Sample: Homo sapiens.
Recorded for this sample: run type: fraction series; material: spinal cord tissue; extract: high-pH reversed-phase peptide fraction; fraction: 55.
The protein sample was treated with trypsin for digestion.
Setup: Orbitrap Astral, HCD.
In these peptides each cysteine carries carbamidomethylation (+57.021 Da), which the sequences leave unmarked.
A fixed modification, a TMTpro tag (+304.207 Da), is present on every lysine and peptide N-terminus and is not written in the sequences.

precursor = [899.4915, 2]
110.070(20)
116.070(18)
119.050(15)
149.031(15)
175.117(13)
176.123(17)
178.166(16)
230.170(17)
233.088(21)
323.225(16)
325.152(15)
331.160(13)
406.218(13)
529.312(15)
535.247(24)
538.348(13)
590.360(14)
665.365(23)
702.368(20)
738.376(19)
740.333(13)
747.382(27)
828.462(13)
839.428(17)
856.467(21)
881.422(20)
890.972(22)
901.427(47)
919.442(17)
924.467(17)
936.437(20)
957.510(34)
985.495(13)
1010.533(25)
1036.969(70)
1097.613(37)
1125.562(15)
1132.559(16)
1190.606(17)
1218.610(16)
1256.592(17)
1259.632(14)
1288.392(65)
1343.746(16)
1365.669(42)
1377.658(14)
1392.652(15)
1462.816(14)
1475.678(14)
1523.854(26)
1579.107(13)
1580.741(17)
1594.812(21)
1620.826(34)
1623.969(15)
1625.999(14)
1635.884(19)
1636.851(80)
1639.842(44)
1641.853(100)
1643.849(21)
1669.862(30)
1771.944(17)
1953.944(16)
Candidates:
1) EREHEFQSK, 90%
PTMs: only the fixed ones
Elemental formula: C66[13C]14H126N18[15N]4O24
Calculated mass: 1796.9666 Da
Source protein: V-type proton ATPase subunit G 2 (ATP6V1G2, O95670)
Protein positions: 50-58
Stretches of unproven order: E1-R2, E3-H4, S8-K9
Ions assigned:
538.348: y2
590.360: b2
856.467: b4
985.495: b5
1132.559: b6
1190.606: y7-H2O
702.368: b3-NH3
839.428: b4-NH3
828.462: a4
890.972: precursor-NH3 2+
110.070: Imm-H